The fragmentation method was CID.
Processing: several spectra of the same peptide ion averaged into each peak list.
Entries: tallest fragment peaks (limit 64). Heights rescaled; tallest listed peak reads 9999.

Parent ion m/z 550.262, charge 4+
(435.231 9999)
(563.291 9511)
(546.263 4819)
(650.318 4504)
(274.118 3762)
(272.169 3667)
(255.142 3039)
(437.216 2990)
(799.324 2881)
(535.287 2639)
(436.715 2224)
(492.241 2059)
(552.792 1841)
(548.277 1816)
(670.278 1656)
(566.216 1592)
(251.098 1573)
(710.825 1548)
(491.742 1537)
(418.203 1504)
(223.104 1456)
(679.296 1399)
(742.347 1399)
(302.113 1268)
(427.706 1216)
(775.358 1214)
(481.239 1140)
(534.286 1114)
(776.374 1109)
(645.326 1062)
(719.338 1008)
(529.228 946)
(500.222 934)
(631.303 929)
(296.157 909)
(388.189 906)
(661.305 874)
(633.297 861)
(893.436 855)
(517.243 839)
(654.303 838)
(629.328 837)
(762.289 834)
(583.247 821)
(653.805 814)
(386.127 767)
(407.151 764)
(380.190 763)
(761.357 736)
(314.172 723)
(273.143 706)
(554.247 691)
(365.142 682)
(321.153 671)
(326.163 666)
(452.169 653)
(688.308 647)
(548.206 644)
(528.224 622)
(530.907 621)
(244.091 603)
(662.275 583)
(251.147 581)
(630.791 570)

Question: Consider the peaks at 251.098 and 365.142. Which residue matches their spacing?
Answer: The separation is 114.044, consistent with asparagine (N) at residue mass 114.043.

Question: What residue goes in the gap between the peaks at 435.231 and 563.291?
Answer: A residue mass of 128.059, that of glutamine (Q), matches the observed gap of 128.060.

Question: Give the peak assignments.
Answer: y2 at 272.169, y3 at 435.231, y4 at 563.291, y5 at 650.318, b2 at 251.098, b3 at 365.142, b4 at 452.169, b5 at 566.216, b6 at 679.296, b11++ at 653.805, b12++ at 710.825, y2-NH3 at 255.142, y3-NH3 at 418.203, y4-NH3 at 546.263, y5-NH3 at 633.297, y6-NH3 at 761.357, y10-NH3++ at 630.791, b5-H2O at 548.206, b6-NH3 at 662.275, a2 at 223.104, int IH at 251.147, int EIH at 380.190, int EIHT at 481.239, int HTFN at 500.222, b11++ isotope at 654.303

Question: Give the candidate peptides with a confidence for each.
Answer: YSNSNIEIHTFNQSQYPR
Match probability: 99%

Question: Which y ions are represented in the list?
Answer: y2, y3, y4 and y5.